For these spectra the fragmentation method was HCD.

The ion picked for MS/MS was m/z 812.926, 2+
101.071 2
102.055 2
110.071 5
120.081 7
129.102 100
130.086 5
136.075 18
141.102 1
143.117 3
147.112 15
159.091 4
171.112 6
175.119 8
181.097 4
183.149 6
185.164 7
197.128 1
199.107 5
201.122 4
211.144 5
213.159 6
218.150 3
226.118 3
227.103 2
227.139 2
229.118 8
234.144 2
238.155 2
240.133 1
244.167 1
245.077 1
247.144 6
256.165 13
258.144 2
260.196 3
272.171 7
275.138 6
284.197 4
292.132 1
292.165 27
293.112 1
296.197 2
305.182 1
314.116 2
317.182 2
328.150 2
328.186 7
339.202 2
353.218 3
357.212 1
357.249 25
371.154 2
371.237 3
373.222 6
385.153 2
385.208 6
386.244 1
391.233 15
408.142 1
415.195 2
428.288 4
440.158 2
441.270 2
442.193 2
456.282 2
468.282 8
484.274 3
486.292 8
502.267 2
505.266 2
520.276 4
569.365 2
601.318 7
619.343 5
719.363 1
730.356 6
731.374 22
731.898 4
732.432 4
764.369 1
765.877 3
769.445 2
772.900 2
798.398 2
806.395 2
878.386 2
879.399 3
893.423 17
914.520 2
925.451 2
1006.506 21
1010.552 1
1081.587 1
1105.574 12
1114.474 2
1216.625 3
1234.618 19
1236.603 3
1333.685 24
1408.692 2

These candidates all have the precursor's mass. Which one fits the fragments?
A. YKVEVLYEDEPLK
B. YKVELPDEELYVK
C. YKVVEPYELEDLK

YKVEVLYEDEPLK, labeled A. Matched b and y ions stand at 16 for A, 8 for B and 8 for C.

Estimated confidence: 0.99
Annotated peaks: 102.055 [immonium E]; 129.102 [y1-H2O]; 130.086 [y1-NH3]; 136.075 [immonium Y]; 147.112 [y1]; 183.149 [int(PL-CO)]; 185.164 [int(VL-CO)]; 199.107 [int(EP-CO)]; 201.122 [int(VE-CO)]; 211.144 [int(PL)]; 213.159 [int(VL)]; 227.103 [int(EP)]; 229.118 [int(VE)]; 245.077 [int(ED)]; 260.196 [y2]; 275.138 [b2-NH3]; 292.165 [b2]; 293.112 [int(YE)]; 328.186 [int(VEV)]; 339.202 [int(KVE-H2O)]; 357.212 [int(KVE)]; 357.249 [y3]; 373.222 [b3-H2O]; 391.233 [b3]; 408.142 [int(YED)]; 441.270 [int(VEVL)]; 456.282 [int(KVEV)]; 468.282 [y4-H2O]; 486.292 [y4]; 502.267 [b4-H2O]; 505.266 [int(EVLY)]; 520.276 [b4]; 601.318 [y5]; 619.343 [b5]; 730.356 [y6]; 732.432 [b6]; 893.423 [y7]; 1006.506 [y8]; 1105.574 [y9]; 1234.618 [y10]; 1333.685 [y11]